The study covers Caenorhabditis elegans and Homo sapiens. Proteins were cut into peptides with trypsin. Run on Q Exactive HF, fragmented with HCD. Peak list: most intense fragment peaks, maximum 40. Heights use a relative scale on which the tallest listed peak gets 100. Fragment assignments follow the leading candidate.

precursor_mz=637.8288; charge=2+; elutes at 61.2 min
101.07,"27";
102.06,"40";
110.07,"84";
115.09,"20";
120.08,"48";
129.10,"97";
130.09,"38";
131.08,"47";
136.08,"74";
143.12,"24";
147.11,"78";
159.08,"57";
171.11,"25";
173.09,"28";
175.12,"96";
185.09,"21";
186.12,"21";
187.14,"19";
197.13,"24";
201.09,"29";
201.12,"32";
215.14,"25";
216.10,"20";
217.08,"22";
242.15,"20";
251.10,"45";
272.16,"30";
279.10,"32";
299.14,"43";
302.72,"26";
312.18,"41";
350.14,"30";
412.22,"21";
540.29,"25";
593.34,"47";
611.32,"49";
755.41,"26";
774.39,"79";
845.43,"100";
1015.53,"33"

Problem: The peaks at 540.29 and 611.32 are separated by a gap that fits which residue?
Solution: The residue mass of alanine (A) is 71.04, which matches the gap of 71.03.

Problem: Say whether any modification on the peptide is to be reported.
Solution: No reportable modification.

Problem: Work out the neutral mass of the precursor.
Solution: 1273.643 Da, found by subtracting 1.00728 from the m/z and multiplying the difference by 2.

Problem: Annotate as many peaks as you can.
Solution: y1 +R 175.12, y2 +H 312.18, y4 +VE 540.29, y5 +A 611.32, y6 +Y 774.39, y7 +A 845.43, y9 +GL 1015.53, b2 +SA 159.08, b4-H2O 299.14, b5-H2O 412.22, a2 131.08, int. GL-CO 143.12, int. GL 171.11, int. AT 173.09, int. GLA 242.15, int. TGL 272.16, immonium E 102.06, immonium H 110.07, immonium Y 136.08

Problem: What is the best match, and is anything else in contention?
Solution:
  SATGLAYAVEHR	confident, 99%

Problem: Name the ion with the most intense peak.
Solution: The peak at m/z 845.43 is the ion y7, which here means the last 7 residues (AYAVEHR), charge 1+.

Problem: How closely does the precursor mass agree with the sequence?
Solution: From the calculated m/z, 637.8280, an error of +1.2 ppm follows.